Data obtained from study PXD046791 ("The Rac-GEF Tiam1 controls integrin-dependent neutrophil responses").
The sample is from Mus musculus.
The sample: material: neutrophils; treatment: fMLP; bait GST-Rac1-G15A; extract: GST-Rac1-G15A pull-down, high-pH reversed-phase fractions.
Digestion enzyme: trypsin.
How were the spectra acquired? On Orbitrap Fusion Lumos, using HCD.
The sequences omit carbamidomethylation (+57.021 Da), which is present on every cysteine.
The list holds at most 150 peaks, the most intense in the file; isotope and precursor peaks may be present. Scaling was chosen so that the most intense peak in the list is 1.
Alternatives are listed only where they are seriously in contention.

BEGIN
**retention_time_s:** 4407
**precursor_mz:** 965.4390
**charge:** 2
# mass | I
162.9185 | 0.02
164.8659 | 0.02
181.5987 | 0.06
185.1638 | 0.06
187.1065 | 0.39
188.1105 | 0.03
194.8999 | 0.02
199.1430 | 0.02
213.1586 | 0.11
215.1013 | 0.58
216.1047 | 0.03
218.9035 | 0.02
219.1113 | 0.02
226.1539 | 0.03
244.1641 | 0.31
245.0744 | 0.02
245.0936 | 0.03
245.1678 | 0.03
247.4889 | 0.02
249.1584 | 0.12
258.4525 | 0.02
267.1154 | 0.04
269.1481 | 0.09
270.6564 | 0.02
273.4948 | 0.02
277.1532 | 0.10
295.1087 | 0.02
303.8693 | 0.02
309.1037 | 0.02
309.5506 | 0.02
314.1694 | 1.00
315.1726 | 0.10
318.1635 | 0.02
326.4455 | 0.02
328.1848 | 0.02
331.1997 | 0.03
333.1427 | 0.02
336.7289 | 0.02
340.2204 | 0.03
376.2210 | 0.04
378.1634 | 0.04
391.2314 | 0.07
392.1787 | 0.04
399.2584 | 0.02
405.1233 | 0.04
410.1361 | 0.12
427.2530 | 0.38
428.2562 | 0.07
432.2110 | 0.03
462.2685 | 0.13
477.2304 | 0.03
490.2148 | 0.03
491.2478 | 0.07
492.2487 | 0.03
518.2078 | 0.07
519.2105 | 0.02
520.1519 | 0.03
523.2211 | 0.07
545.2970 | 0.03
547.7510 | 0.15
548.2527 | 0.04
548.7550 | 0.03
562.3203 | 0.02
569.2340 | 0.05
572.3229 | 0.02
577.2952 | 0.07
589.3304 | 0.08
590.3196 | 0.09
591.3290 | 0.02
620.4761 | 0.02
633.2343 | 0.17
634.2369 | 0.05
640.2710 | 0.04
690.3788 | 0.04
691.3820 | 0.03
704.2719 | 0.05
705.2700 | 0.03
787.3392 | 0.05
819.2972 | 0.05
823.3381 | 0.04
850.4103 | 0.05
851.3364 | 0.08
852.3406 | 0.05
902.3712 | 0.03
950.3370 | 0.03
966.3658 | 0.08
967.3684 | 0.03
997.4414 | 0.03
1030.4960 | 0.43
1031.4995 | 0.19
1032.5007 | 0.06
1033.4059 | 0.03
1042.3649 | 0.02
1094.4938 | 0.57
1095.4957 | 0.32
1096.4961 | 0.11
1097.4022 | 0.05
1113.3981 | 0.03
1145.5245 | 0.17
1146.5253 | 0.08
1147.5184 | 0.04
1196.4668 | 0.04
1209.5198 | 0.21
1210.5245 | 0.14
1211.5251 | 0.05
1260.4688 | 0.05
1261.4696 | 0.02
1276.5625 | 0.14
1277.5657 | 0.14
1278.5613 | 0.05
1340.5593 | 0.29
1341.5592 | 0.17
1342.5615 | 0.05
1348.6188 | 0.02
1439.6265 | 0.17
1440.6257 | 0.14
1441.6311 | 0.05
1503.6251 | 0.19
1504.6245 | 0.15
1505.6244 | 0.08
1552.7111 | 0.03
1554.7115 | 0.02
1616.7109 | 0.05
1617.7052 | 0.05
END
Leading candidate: DVVLYMDPM(ox)CLDAFPK
Probability correct: 99%
Modified residues: oxidation on M9
Elemental formula: C86H132N18O26S3
Error: -4.5 ppm
Protein: Glutathione S-transferase class-mu 26 kDa isozyme (P08515)
Taxon: Schistosoma japonicum
Observed mass: 1928.863 Da
Assigned peaks: internal-VL-CO (185.1638); a2 (187.1065); a2 13C (188.1105); internal-VV (199.1430); internal-VL (213.1586); b2 (215.1013); b2 13C (216.1047); internal-AF (219.1113); y2-H2O (226.1539); y2 (244.1641); internal-PM(ox) (245.0936); y2 13C (245.1678); internal-LY-CO (249.1584); internal-YM-CO (267.1154); internal-LY (277.1532); internal-YM (295.1087); b3 (314.1694); b3 13C (315.1726); internal-VLY (376.2210); y3 (391.2314); a4 (399.2584); internal-PM(ox)C (405.1233); internal-YMD (410.1361); b4 (427.2530); b4 13C (428.2562); y4 (462.2685); y8-H2O(2+) (490.2148); internal-PM(ox)CL (518.2078); internal-PM(ox)CL 13C (519.2105); internal-DPM(ox)C (520.1519); internal-LYMD (523.2211); y9(2+) (547.7510); y9(2+) 13C (548.2527); y9(2+) 13C2 (548.7550); a5 (562.3203); y5 (577.2952); b5 (590.3196); internal-PM(ox)CLD (633.2343); internal-PM(ox)CLD 13C (634.2369); y6 (690.3788); y6 13C (691.3820); internal-PM(ox)CLDA (704.2719); internal-PM(ox)CLDA 13C (705.2700); y7 (850.4103); y8 (997.4414); y9-CH4SO (1030.4960); y9-CH4SO 13C (1031.4995); y9-CH4SO 13C2 (1032.5007); y9 (1094.4938); y9 13C (1095.4957); y9 13C2 (1096.4961); y10-CH4SO (1145.5245); y10-CH4SO 13C (1146.5253); y10 (1209.5198); y10 13C (1210.5245); y10 13C2 (1211.5251); y11-CH4SO (1276.5625); y11-CH4SO 13C (1277.5657); y11-CH4SO 13C2 (1278.5613); y11 (1340.5593); y11 13C (1341.5592); y11 13C2 (1342.5615); y12-CH4SO (1439.6265); y12-CH4SO 13C (1440.6257); y12-CH4SO 13C2 (1441.6311); y12 (1503.6251); y12 13C (1504.6245); y12 13C2 (1505.6244); y13-CH4SO (1552.7111); y13 (1616.7109); y13 13C (1617.7052)